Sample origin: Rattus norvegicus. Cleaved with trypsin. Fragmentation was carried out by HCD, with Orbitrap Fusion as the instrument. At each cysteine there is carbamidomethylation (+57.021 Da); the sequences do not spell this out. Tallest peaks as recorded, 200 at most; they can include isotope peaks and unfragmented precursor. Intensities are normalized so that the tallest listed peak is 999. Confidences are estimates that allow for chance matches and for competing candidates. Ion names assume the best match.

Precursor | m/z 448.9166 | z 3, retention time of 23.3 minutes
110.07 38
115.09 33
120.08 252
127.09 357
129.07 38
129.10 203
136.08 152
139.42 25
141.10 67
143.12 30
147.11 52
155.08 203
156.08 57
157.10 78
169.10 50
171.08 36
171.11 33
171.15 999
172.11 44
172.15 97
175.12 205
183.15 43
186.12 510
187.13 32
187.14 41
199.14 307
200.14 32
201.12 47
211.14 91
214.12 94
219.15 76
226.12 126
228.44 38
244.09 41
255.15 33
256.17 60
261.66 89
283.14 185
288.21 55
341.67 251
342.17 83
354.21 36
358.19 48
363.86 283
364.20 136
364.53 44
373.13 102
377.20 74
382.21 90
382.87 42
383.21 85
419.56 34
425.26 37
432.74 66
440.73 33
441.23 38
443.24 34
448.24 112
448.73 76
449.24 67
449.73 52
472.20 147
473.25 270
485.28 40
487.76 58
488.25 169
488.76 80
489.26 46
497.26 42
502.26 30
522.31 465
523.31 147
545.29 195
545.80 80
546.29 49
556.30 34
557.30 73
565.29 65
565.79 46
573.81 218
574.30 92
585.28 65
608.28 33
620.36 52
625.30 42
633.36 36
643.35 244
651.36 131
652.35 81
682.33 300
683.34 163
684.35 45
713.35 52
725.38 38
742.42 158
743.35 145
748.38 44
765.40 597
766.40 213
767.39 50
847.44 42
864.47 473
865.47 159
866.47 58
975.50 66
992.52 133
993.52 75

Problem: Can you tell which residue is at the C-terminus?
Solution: Arginine (R)

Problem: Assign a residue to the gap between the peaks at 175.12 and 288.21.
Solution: Observed difference: 113.09. Matching residue: leucine or isoleucine (L/I). Residue mass: 113.08.

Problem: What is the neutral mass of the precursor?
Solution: The neutral mass is 1343.728 Da, from (m/z − 1.00728) × 3.

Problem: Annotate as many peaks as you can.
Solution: y(1) (175.12) | y(2) (288.21) | y(3) (425.26) | y(4) (522.31) | y(4)++ (261.66) | y(5) (651.36) | y(6) (765.40) | y(6)++ (383.21) | y(7) (864.47) | y(7)++ (432.74) | y(8) (992.52) | y(9)++ (545.29) | y(9)+++ (363.86) | y(10)++ (573.81) | y(10)+++ (382.87) | b(2) (199.14) | b(3) (256.17) | y(5)-H2O (633.36) | y(6)-NH3 (748.38) | y(7)-NH3 (847.44) | y(8)-NH3 (975.50) | y(8)-H2O++ (487.76) | y(8)-NH3++ (488.25) | y(10)-NH3++ (565.29) | a(2) (171.15) | precursor-NH3+++ (443.24) | internal GP-CO (127.09) | internal VG-CO (129.10) | internal GP (155.08) | internal VG (157.10) | internal VN-CO (186.12) | internal VN (214.12) | internal PQ (226.12) | internal NE (244.09) | internal GPQ (283.14) | internal VGPQ (382.21) | immonium H (110.07) | a(2) 13C (172.15) | internal VN-CO 13C (187.13) | y(9)+++ 13C (364.20) | y(9)+++ 13C2 (364.53) | y(8)-NH3++ 13C (488.76) | y(4) 13C (523.31) | y(9)++ 13C (545.80) | y(9)++ 13C2 (546.29) | y(10)-NH3++ 13C (565.79) | y(10)++ 13C (574.30) | y(6) 13C (766.40) | y(7) 13C (865.47) | y(7) 13C2 (866.47) | y(8) 13C (993.52)

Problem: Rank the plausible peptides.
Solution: VVGPQVNEPHIR, confident, 99%